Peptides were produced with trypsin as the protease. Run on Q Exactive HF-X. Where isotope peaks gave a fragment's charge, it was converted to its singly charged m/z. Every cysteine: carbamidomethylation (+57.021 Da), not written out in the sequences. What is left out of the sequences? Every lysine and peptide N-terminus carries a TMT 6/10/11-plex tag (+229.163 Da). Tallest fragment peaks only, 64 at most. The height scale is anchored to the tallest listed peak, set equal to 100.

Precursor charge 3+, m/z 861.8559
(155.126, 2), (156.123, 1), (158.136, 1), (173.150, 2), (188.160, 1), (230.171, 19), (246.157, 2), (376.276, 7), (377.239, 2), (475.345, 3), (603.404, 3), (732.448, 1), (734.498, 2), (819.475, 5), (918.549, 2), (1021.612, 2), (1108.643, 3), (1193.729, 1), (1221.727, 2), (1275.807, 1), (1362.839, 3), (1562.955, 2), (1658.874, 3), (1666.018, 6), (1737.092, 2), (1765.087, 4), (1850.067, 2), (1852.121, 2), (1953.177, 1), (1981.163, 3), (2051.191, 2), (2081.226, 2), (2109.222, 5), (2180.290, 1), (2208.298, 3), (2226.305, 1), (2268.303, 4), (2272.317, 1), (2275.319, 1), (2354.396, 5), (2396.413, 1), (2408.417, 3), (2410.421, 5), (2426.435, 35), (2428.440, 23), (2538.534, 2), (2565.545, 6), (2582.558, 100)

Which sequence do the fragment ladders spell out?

Precursor (3+) at m/z 861.8559: neutral mass 2582.546 Da.

y ladder as read from the C-terminus, with water plus a proton (19.018) as the base:
y1 376.276: +357.258 = K(+229.16)
y2 475.345: +99.069 = V
y3 603.404: +128.059 = Q
y4 732.448: +129.044 = E
y5 819.475: +87.027 = S
y6 918.549: +99.074 = V
y7 1275.807: +357.258 = K(+229.16)
y8 1362.839: +87.032 = S
y10 1562.955: +200.116 = possibly L/I + S, or T + V (order not shown)
y ion 1850.067: +287.112 = possibly T + W (order not shown)
Last y ion to MH+: 733.49 = possibly F + K(+229.16), after taking off the terminal +229.16 (order not shown)

b ladder as read from the N-terminus, with a proton (1.007) as the base:
b1 377.239: +376.232 = F with the terminal +229.16
b2 734.498: +357.259 = K(+229.16)
b ion 1021.612: +287.114 = possibly T + W (order not shown)
b ion 1108.643: +87.031 = S
b ion 1221.727: +113.084 = L/I
b ion 1666.018: +444.291 = possibly K(+229.16) + S (order not shown)
b ion 1765.087: +99.069 = V
b ion 1852.121: +87.034 = S
b ion 1981.163: +129.042 = E
b ion 2109.222: +128.059 = Q
b ion 2208.298: +99.076 = V
Spacing between the final b ion and MH+ minus water: 357.24 = K(+229.16)

Sequence with mass gaps: FK<gap 287.114>SLSKVSEQVK. Each L may be isoleucine.

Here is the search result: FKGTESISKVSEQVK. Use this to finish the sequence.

GTE accounts for the 287.114 gap (calc. 287.112).
Peptide mass: 2582.545 Da (calculated).

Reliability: 99%
Fragment annotation: 230.171 = whole tag, 376.276 = y1, 377.239 = b1, 475.345 = y2, 603.404 = y3, 732.448 = y4, 734.498 = b2, 819.475 = y5, 918.549 = y6, 1021.612 = b5, 1108.643 = b6, 1193.729 = a7, 1221.727 = b7, 1275.807 = y7, 1362.839 = y8, 1562.955 = y10, 1666.018 = b9, 1737.092 = a10, 1765.087 = b10, 1850.067 = y13, 1852.121 = b11, 1953.177 = a12, 1981.163 = b12, 2081.226 = a13, 2109.222 = b13, 2180.290 = a14, 2208.298 = b14